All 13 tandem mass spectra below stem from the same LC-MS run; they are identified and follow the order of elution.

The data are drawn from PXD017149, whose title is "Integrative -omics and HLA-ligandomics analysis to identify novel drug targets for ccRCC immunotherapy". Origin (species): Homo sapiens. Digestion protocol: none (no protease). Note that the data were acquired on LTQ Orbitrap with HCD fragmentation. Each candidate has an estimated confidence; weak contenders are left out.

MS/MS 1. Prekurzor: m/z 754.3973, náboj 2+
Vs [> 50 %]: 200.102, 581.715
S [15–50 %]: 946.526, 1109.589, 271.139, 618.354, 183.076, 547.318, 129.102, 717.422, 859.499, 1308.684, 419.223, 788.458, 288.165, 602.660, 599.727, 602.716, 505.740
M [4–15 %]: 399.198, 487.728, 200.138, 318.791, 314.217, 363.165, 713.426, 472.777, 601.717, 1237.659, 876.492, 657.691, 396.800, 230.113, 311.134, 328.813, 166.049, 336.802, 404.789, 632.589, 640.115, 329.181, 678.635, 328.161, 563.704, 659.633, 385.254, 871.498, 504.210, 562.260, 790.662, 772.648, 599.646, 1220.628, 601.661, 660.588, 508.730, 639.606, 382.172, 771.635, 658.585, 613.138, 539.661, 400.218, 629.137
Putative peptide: AQAQYSAAVAKGKSAG (99%)
Mods: none
Matched intensity: 56%
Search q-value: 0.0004
Order not fixed by the main ion series: A1-Q2, G12-G16
Interpreted peaks: y5 (419.223) | y6 (547.318) | y7 (618.354) | y8 (717.422) | y9 (788.458) | y10 (859.499) | y11 (946.526) | y12 (1109.589) | y13 (1237.659) | y14 (1308.684) | b2 (200.102) | b3 (271.139) | b4 (399.198) | b5 (562.260) | y13-17 (1220.628) | b2-17 (183.076) | b4-17 (382.172) | AK internal (200.138) | SAA internal (230.113) | KGK internal (314.217) | QAQ internal (328.161) | SAAV internal (329.181) | AQY internal (363.165) | AKGK internal (385.254)

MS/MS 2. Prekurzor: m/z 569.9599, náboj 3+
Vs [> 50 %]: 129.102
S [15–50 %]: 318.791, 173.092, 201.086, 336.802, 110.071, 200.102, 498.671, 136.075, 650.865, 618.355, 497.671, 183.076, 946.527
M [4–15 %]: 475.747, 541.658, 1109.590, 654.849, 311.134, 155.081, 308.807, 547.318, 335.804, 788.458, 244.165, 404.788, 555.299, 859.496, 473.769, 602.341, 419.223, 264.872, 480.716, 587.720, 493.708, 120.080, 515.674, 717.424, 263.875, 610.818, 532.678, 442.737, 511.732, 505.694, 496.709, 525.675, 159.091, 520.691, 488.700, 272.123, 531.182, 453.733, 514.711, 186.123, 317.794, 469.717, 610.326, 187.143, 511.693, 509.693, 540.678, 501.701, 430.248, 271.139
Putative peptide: AEAQAQYSAAVAKGKSAG (99%)
Mods: none
Matched intensity: 32%
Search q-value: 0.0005
Order not fixed by the main ion series: A1-E2, A5-Q6, G14-G18
Interpreted peaks: y5 (419.223) | y6 (547.318) | y7 (618.355) | y8 (717.424) | y9 (788.458) | y10 (859.496) | y10^2+ (430.248) | y11 (946.527) | y11^2+ (473.769) | y12 (1109.590) | y12^2+ (555.299) | y14^2+ (654.849) | b2 (201.086) | b3 (272.123) | y13-18^2+ (610.326) | y13-17^2+ (610.818) | b2-18 (183.076) | a2 (173.092) | AQA internal (271.139) | Y immonium (136.075)

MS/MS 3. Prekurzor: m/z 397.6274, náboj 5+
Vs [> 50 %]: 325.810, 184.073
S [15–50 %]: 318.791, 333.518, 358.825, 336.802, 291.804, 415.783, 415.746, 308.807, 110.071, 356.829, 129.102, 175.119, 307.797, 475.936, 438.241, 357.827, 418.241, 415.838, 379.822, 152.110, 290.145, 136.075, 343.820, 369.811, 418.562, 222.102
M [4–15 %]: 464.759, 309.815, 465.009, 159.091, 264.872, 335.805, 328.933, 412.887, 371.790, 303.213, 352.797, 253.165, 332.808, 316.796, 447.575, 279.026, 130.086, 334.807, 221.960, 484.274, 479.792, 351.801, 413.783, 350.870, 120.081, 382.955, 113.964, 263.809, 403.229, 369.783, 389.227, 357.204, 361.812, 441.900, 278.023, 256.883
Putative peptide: LRYRNWHARSLLDRK (90%)
Mods: none
Matched intensity: 16%
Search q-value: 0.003
Order not fixed by the main ion series: L1-H7, A8-R9, R14-K15
Interpreted peaks: y2 (303.213) | y2^2+ (152.110) | y3 (418.241) | y8^2+ (479.792) | b9^3+ (418.562) | b10^3+ (447.575) | y1-18 (129.102) | y1-17 (130.086) | b2-17 (253.165) | H immonium (110.071) | Y immonium (136.075) | W immonium (159.091)

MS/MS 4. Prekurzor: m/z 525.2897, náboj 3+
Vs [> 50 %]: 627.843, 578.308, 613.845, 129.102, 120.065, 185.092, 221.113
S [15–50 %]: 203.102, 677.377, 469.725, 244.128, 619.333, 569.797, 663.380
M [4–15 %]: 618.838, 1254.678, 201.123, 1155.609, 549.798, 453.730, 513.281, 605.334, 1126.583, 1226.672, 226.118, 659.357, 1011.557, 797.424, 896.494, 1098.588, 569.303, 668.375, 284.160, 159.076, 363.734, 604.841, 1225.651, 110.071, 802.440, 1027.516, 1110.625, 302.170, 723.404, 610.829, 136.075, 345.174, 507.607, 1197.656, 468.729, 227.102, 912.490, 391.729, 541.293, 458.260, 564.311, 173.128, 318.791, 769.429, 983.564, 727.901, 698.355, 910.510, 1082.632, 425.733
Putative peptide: KDTLTSRPAQGVVTT (99%)
Mods: none
Matched intensity: 54%
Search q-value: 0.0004
Order not fixed by the main ion series: K1-D2, T5-R7, P8-Q10
Interpreted peaks: y1 (120.065) | y2 (221.113) | b2 (244.128) | b3 (345.174) | b4 (458.260) | b7 (802.440) | b10 (1098.588) | b10^2+ (549.798) | b11 (1155.609) | b11^2+ (578.308) | b12 (1254.678) | b12^2+ (627.843) | b13^2+ (677.377) | b14^2+ (727.901) | y2-18 (203.102) | y3-18 (302.170) | y9-18 (910.510) | b2-18 (226.118) | b2-17 (227.102) | b5-18 (541.293) | b11-18^2+ (569.303) | b11-17^2+ (569.797) | b12-18^2+ (618.838) | b12-17^2+ (619.333) | b13-18^2+ (668.375) | VT-28 internal (173.128) | VT internal (201.123)

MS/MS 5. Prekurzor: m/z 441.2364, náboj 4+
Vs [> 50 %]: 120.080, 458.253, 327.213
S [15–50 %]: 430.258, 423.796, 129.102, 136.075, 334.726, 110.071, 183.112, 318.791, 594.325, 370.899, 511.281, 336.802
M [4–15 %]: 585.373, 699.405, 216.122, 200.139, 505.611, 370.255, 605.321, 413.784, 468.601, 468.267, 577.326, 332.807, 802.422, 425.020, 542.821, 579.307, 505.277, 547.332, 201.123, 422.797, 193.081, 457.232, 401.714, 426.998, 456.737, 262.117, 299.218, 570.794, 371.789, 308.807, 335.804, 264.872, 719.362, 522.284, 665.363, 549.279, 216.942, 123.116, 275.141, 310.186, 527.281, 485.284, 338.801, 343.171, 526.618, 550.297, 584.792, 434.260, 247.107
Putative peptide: RLGMFNIQHCKKLSS (99%)
Mods: none
Matched intensity: 45%
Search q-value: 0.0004
Order not fixed by the main ion series: R1-G3, I7-Q8, C10-K11, K12-L13
Interpreted peaks: y2 (193.081) | y4 (434.260) | y6 (665.363) | y7 (802.422) | y7^2+ (401.714) | y9^2+ (522.284) | y10^2+ (579.307) | b3 (327.213) | b4 (458.253) | b5 (605.321) | b6 (719.362) | y8-18^2+ (456.737) | y8-17^2+ (457.232) | y10-17^2+ (570.794) | b3-17 (310.186) | a3 (299.218) | a4 (430.258) | a5 (577.326) | H immonium (110.071) | F immonium (120.080)

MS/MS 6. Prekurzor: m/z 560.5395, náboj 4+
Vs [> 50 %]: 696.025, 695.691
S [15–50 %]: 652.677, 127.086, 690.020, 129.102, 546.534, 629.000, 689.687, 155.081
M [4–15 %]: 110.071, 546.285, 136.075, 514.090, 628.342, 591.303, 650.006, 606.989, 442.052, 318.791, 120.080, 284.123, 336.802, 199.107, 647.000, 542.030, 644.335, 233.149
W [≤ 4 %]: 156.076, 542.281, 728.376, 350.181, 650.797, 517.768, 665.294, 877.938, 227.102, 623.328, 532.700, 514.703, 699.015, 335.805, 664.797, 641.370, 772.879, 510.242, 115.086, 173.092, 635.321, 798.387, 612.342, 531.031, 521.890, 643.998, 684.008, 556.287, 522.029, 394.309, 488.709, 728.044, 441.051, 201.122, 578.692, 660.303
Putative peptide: GPEAIARYQGRELYERPPH (99%)
Mods: none
Matched intensity: 64%
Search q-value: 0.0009
Order not fixed by the main ion series: A6-R7, Y8-L13, E15-R16
Interpreted peaks: y1 (156.076) | y3 (350.181) | y5 (635.321) | y6 (798.387) | y12^2+ (772.879) | y14^3+ (591.303) | y15^3+ (629.000) | y16^3+ (652.677) | y17^3+ (695.691) | y18^3+ (728.044) | y18^4+ (546.285) | b2 (155.081) | b3 (284.123) | y14-17^2+ (877.938) | a2 (127.086) | parent-17^4+ (556.287) | PE-28 internal (199.107) | PE internal (227.102) | H immonium (110.071) | Y immonium (136.075) | y18^4+ iso1 (546.534) | y17^3+ iso1 (696.025) | y18^3+ iso1 (728.376)

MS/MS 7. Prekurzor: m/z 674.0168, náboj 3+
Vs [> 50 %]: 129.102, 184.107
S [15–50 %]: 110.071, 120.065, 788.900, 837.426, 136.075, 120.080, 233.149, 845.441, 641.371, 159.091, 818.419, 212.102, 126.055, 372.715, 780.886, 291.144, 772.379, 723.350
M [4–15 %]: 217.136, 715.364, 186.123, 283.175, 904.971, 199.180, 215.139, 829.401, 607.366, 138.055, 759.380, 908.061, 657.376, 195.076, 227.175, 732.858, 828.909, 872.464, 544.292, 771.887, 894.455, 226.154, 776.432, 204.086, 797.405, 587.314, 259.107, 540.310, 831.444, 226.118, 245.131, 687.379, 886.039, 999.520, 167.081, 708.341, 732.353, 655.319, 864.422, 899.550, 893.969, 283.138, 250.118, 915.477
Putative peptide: NPPGKKEFMSQGNKMLLT (90%)
Mods: none
Matched intensity: 29%
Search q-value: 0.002
Order not fixed by the main ion series: N1-P2, P3-Q11, G12-N13, M15-L16
Interpreted peaks: y1 (120.065) | y2 (233.149) | y7 (776.432) | y16^2+ (904.971) | b2 (212.102) | b13^2+ (708.341) | b14^2+ (772.379) | b16^2+ (894.455) | y2-18 (215.139) | b2-17 (195.076) | b3-18 (291.144) | a2 (184.107) | PGK internal (283.175) | PGKKE internal (540.310) | PGKKEF internal (687.379) | F immonium (120.080)

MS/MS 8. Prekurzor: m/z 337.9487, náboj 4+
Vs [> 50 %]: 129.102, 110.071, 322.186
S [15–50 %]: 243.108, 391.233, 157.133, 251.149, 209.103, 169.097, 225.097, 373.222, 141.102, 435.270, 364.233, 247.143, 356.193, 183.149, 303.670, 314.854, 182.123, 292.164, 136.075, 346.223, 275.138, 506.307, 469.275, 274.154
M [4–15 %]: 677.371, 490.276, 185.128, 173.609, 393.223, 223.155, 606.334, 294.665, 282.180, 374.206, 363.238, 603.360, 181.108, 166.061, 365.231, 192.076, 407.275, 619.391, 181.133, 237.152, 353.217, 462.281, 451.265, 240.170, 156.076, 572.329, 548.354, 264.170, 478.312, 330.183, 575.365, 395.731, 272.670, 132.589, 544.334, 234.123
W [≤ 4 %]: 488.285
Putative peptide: KYVPAIAHLIHS (99%)
Mods: none
Matched intensity: 53%
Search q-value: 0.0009
Order not fixed by the main ion series: K1-Y2, H11-S12
Interpreted peaks: y2 (243.108) | y3 (356.193) | y4 (469.275) | y5 (606.334) | y5^2+ (303.670) | y6 (677.371) | y7^2+ (395.731) | b2 (292.164) | b3 (391.233) | b4 (488.285) | y2-18 (225.097) | y4-18 (451.265) | y5-18^2+ (294.665) | y6-18^2+ (330.183) | b2-18 (274.154) | b2-17 (275.138) | b3-18 (373.222) | b3-17 (374.206) | a2 (264.170) | a3 (363.238) | PAI internal (282.180) | IAH internal (322.186) | PAIA internal (353.217) | HLI internal (364.233) | AIAH internal (393.223) | IAHL internal (435.270) | PAIAH internal (490.276) | PAIAHL internal (603.360) | H immonium (110.071) | Y immonium (136.075)

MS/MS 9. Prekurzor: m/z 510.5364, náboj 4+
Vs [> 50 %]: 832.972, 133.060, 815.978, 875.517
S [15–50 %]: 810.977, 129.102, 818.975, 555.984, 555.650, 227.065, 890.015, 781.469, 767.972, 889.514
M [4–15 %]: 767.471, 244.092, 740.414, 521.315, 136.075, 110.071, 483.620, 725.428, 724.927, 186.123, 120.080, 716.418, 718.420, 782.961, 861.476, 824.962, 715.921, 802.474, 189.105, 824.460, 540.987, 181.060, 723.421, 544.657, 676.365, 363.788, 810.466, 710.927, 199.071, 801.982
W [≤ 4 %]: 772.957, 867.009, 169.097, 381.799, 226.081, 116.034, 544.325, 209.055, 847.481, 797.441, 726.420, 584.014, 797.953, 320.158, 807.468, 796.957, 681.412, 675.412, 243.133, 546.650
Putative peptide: GKKLRVFVYRNSLCIEN (90%)
Mods: none
Matched intensity: 49%
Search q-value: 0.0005
Order not fixed by the main ion series: G1-K2, K3-N11
Interpreted peaks: y1 (133.060) | b2 (186.123) | b11^2+ (681.412) | b12^2+ (724.927) | b12^3+ (483.620) | b13^2+ (781.469) | b13^3+ (521.315) | b14^2+ (832.972) | b14^3+ (555.650) | b15^2+ (889.514) | y1-17 (116.034) | y2-18 (244.092) | b2-17 (169.097) | b12-18^2+ (715.921) | b12-17^2+ (716.418) | b13-17^2+ (772.957) | b14-17^2+ (824.460) | IE internal (243.133) | F immonium (120.080) | Y immonium (136.075) | b14^3+ iso1 (555.984) | b12^2+ iso1 (725.428) | b14-17^2+ iso1 (824.962) | b15^2+ iso1 (890.015)

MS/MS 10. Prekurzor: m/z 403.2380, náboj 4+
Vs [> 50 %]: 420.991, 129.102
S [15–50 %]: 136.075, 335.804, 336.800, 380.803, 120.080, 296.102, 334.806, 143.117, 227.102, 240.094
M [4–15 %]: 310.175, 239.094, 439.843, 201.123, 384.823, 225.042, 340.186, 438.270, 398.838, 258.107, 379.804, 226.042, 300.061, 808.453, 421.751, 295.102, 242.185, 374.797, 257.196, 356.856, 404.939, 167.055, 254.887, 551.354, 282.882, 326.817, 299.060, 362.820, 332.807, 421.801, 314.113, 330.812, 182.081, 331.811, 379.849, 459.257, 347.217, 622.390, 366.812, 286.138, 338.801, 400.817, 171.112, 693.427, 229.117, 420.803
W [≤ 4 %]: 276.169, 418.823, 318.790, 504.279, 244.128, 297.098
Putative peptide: KDLFKAVDAALKKY (99%)
Mods: none
Matched intensity: 20%
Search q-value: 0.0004
Order not fixed by the main ion series: K1-D2, L3-F4, K5-V7
Interpreted peaks: y1 (182.081) | y2 (310.175) | y3 (438.270) | y4 (551.354) | y5 (622.390) | y6 (693.427) | y6^2+ (347.217) | y7 (808.453) | b2 (244.128) | b4 (504.279) | b8^2+ (459.257) | b2-17 (227.102) | b3-17 (340.186) | F immonium (120.080) | Y immonium (136.075)

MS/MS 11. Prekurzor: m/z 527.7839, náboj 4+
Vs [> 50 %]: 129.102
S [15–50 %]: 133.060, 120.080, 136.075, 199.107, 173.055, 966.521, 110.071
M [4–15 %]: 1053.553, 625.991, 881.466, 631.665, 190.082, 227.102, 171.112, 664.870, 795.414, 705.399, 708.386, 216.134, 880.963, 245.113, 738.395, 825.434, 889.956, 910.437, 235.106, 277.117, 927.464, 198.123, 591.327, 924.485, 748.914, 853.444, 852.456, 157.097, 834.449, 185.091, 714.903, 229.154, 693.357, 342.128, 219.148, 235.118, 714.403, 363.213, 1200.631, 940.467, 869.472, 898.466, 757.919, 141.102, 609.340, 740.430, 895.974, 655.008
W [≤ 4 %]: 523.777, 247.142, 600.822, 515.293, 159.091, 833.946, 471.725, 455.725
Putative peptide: KSPEDLERLLPHKVFEGN (90%)
Mods: none
Matched intensity: 41%
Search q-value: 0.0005
Order not fixed by the main ion series: K1-S2, D5-L10, P11-H12, V14-E16
Interpreted peaks: y1 (133.060) | y2 (190.082) | y6 (693.357) | y8 (927.464) | y14^2+ (833.946) | y15^2+ (898.466) | y16^3+ (631.665) | b2 (216.134) | b3^2+ (157.097) | b10^2+ (591.327) | b12^2+ (708.386) | b13^3+ (515.293) | y2-17 (173.055) | y8-17 (910.437) | y8-17^2+ (455.725) | y14-17^2+ (825.434) | y15-17^2+ (889.956) | b2-18 (198.123) | b2-17 (199.107) | PED internal (342.128) | PHK internal (363.213) | PHKVFE internal (738.395) | H immonium (110.071) | F immonium (120.080) | y14^2+ iso1 (834.449)

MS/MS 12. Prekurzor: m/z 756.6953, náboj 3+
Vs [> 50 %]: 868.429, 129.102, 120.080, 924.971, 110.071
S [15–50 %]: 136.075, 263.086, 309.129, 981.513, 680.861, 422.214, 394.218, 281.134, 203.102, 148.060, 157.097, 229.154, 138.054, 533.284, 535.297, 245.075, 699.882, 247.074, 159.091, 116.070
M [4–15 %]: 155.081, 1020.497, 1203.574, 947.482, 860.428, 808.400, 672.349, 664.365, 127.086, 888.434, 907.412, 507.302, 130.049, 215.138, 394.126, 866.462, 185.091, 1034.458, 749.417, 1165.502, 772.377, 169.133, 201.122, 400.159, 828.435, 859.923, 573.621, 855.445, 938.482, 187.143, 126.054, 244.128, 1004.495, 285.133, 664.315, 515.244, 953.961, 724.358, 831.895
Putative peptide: VGPSSDKALTFMKDHFLMDE (90%)
Mods: none
Matched intensity: 30%
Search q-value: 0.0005
Order not fixed by the main ion series: V1-G2, P3-F11, K13-L17
Interpreted peaks: y1 (148.060) | y2 (263.086) | y3 (394.126) | y8 (1034.458) | y9 (1165.502) | b2 (157.097) | y1-18 (130.049) | y2-18 (245.075) | b8-18 (724.358) | b10-18 (938.482) | a2 (129.102) | DHF internal (400.159) | PSSDK internal (515.244) | H immonium (110.071) | F immonium (120.080)

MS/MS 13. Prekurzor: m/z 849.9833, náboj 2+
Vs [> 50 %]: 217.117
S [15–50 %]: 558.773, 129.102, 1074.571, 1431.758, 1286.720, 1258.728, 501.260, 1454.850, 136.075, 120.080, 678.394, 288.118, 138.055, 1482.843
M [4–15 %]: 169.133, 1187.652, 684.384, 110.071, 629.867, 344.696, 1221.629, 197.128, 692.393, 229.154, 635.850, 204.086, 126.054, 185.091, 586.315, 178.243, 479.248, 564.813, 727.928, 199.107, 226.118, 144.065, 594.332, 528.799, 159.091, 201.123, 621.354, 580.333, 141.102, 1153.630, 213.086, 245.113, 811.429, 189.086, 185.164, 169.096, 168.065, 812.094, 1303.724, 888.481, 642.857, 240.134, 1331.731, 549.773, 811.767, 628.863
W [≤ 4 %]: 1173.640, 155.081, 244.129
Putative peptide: IWRVEKFDLVPVPT (90%)
Mods: none
Matched intensity: 38%
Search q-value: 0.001
Order not fixed by the main ion series: I1-E5, K6-D8, P13-T14
Interpreted peaks: y2 (217.117) | b5 (684.384) | b8 (1074.571) | b9 (1187.652) | b9^2+ (594.332) | b10 (1286.720) | b11^2+ (692.393) | b12 (1482.843) | y2-18 (199.107) | a10 (1258.728) | a12 (1454.850) | F immonium (120.080) | W immonium (159.091)